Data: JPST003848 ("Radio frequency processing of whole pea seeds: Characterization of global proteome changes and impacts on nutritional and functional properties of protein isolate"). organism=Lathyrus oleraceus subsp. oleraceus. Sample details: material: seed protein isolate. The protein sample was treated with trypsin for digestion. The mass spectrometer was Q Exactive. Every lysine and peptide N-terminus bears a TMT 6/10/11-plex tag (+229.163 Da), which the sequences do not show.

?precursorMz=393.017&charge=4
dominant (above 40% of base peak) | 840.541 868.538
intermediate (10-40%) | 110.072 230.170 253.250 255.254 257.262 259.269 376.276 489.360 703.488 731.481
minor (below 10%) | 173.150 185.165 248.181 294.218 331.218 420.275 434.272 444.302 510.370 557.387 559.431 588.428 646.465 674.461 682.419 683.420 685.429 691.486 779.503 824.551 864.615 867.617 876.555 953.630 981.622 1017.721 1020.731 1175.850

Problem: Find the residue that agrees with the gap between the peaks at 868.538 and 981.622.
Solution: Subtraction gives 113.084, which matches the residue mass of leucine or isoleucine (L/I) (113.084).

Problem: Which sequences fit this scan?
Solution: KSGHIVIK
Est. probability: 99%

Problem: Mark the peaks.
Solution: 110.072 is imm. H | 230.170 is tag ion | 294.218 is b1^2+ | 376.276 is y1 | 489.360 is y2 | 559.431 is a1 | 588.428 is y3 | 646.465 is a2 | 674.461 is b2 | 703.488 is a3 | 731.481 is b3 | 840.541 is a4 | 868.538 is b4 | 953.630 is a5 | 981.622 is b5

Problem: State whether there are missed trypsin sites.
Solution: 1, after K1.